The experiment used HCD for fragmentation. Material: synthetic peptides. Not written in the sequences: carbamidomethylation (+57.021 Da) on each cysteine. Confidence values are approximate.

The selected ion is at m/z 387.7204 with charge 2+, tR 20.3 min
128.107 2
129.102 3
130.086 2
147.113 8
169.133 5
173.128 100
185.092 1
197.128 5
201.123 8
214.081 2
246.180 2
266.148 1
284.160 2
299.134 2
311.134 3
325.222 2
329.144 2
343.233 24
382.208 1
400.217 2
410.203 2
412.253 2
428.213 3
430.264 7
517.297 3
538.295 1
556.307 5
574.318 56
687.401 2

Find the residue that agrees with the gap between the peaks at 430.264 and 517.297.
The interval measures 87.033 and matches serine (S), residue mass 87.032.

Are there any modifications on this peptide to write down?
No modifications to list.

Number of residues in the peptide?
8 residues long.

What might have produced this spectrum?
1. SLGSSPVK [0.99]

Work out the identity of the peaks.
129.102  y1-H2O
130.086  y1-NH3
147.113  y1
169.133  internal PV-CO
173.128  a2
185.092  internal SP
197.128  internal PV
201.123  b2
246.180  y2
266.148  internal SPV-H2O
284.160  internal SPV
325.222  y3-H2O
329.144  internal GSSP
343.233  y3
412.253  y4-H2O
430.264  y4
517.297  y5
556.307  y6-H2O
574.318  y6
687.401  y7

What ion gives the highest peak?
At m/z 173.128: a2, corresponding to the first 2 residues (SL), charge 1+, minus CO.

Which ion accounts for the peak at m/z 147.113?
m/z: 147.113 | Ion: y1 | Description: the last residue (K), charge 1+

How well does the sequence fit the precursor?
Expected m/z 387.7214; deviation -2.7 ppm.

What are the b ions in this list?
b2.